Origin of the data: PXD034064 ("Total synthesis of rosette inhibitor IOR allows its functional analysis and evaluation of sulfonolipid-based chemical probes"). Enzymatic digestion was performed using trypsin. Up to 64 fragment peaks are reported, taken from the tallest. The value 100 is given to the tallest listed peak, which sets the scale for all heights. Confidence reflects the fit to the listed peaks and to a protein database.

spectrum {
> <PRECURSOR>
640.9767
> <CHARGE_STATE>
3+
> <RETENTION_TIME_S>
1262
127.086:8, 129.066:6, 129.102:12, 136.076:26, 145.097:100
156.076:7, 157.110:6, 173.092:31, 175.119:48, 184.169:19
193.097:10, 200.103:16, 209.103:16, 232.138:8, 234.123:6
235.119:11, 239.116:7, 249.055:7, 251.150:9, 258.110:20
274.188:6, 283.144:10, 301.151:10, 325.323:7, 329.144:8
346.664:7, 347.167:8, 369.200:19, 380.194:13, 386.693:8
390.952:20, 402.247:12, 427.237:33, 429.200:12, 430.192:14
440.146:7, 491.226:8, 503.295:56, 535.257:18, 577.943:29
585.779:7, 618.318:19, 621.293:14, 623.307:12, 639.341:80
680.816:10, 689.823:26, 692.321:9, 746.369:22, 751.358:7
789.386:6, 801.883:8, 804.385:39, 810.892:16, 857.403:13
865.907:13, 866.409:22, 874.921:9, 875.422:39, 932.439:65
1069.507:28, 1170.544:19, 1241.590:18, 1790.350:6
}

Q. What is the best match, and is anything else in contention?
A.
#1 TAQELHATHGAGEDTGAVR (near certain)

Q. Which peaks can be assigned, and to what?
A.
145.097,a2
932.439,y10
503.295,y5
175.119,y1
804.385,y8
875.422,y9
173.092,b2
1069.507,y11
689.823,y14++
866.409,y17-NH3++
746.369,y15++
258.110,internal QE
1170.544,y12
618.318,y6
535.257,y11++
1241.590,y13
200.103,internal AQ
209.103,internal HA
810.892,y16++
430.192,b4
621.293,y13++
380.194,internal ELH
865.907,y17-H2O++
857.403,y9-H2O
402.247,y4
283.144,b3-H2O
680.816,y14-H2O++
301.151,b3
251.150,internal LH
874.921,y17++
801.883,y16-H2O++
329.144,internal AQE
585.779,y12++
239.116,internal TH
129.066,internal GA
157.110,y1-H2O
274.188,y2

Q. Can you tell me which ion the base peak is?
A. The ion a2 gives the peak at m/z 145.097; it corresponds to the first 2 residues (TA), charge 1+, minus CO.

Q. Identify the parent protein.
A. Alpha-type protein kinase domain-containing protein (PTSG_03801, F2U5F4, Salpingoeca rosetta), residues 709 to 727.